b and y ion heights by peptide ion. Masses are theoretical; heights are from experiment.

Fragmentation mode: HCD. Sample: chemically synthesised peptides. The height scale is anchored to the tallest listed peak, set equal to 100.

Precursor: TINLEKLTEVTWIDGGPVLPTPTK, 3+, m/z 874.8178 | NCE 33
[
147.113 / 11.0 y1+
215.139 / 33.0 b2+
248.160 / 8.4 y2+
329.182 / 21.4 b3+
345.213 / 78.8 y3+
426.763 / 7.1 y8++
442.266 / 10.3 b4+
446.261 / 8.8 y4+
521.793 / 3.2 b9++
543.314 / 100.0 y5+
571.327 / 12.8 b10++
621.851 / 10.9 b11++
656.398 / 37.1 y6+
699.404 / 5.9 b6+
812.488 / 10.8 b7+
852.519 / 33.3 y8+
857.457 / 4.1 b15++
909.540 / 21.7 y9+
913.535 / 10.1 b8+
966.562 / 50.2 y10+
1042.578 / 13.9 b9+
1081.589 / 93.7 y11+
1141.646 / 12.6 b10+
1194.673 / 28.1 y12+
1242.694 / 26.0 b11+
1428.773 / 5.9 b12+
]

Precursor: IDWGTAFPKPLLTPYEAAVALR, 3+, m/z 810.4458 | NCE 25
[
175.119 / 3.3 y1+
229.118 / 8.6 b2+
288.203 / 1.8 y2+
359.240 / 5.3 y3+
415.198 / 5.4 b3+
458.309 / 9.4 y4+
472.219 / 6.4 b4+
495.274 / 100.0 y9++
529.346 / 12.1 y5+
545.798 / 24.7 y10++
573.267 / 6.7 b5+
600.383 / 16.0 y6+
644.304 / 11.2 b6+
670.374 / 2.6 b12++
707.409 / 8.5 y13++
720.898 / 9.3 b13++
729.425 / 20.7 y7+
769.424 / 2.7 b14++
771.456 / 3.2 y14++
791.372 / 13.1 b7+
819.983 / 24.9 y15++
892.489 / 11.8 y8+
893.517 / 22.5 y16++
915.477 / 2.6 b16++
929.035 / 16.8 y17++
979.559 / 10.0 y18++
989.541 / 68.2 y9+
1008.070 / 21.4 y19++
1090.589 / 10.9 y10+
1101.109 / 5.9 y20++
1158.623 / 4.1 y21++
1203.673 / 2.4 y11+
1226.657 / 2.9 b11+
1339.741 / 5.8 b12+
1413.810 / 3.5 y13+
1440.789 / 15.2 b13+
]

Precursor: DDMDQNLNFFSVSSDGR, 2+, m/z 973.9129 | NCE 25
[
175.119 / 2.5 y1+
231.061 / 5.0 b2+
232.140 / 15.6 y2+
347.167 / 11.7 y3+
362.102 / 6.6 b3+
434.199 / 22.0 y4+
477.129 / 12.6 b4+
521.231 / 100.0 y5+
605.187 / 13.7 b5+
620.300 / 25.3 y6+
707.332 / 78.0 y7+
719.230 / 18.4 b6+
735.852 / 6.4 y13++
793.366 / 3.0 y14++
832.314 / 35.0 b7+
854.400 / 68.6 y8+
858.886 / 4.6 y15++
946.357 / 8.8 b8+
1001.469 / 49.8 y9+
1093.426 / 21.5 b9+
1115.512 / 81.4 y10+
1228.596 / 27.5 y11+
1240.494 / 10.9 b10+
1327.526 / 2.5 b11+
1342.639 / 22.2 y12+
1426.594 / 2.7 b12+
1470.697 / 3.5 y13+
1585.724 / 1.9 y14+
]